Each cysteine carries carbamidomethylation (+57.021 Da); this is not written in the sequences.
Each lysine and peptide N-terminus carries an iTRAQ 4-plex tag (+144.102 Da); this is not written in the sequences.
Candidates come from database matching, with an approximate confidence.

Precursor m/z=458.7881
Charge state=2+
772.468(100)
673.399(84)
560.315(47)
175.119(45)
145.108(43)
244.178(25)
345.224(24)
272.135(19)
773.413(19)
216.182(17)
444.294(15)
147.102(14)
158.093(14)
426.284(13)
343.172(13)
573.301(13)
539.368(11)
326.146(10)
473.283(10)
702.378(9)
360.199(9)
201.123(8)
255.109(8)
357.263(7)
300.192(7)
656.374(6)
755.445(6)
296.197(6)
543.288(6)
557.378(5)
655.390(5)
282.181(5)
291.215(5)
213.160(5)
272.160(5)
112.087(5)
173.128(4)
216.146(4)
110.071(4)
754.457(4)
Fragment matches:
112.087,imm(R-NH3)
145.108,intact tag
158.093,y1-NH3
173.128,int(IS-CO)
175.119,y1
201.123,int(IS)
216.182,a1
244.178,b1
272.135,y2-NH3
272.160,int(SLA)
343.172,y3-NH3
357.263,b2
360.199,y3
426.284,b3-H2O
444.294,b3
473.283,y4
539.368,b4-H2O
543.288,y5-NH3
557.378,b4
560.315,y5
655.390,y6-H2O
656.374,y6-NH3
673.399,y6
Best candidate: VISLANR
Estimated probability: 0.99
Also possible: n/a
Modified residues: only the fixed ones
Calculated monoisotopic mass: 915.5624 Da
Mass error: -0.8 ppm
Explained intensity: 63%
Bonds covered: 5 of 6
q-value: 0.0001
Protein: Dynein axonemal heavy chain 17 (Dnah17, Q69Z23)

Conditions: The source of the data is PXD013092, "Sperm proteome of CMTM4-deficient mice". The sample under study is from Mus musculus. Conditions of this sample: material: sperm; itraq mix: Cmtm4 knockout and wild type. The digesting enzyme was trypsin. Acquisition was done on Q Exactive.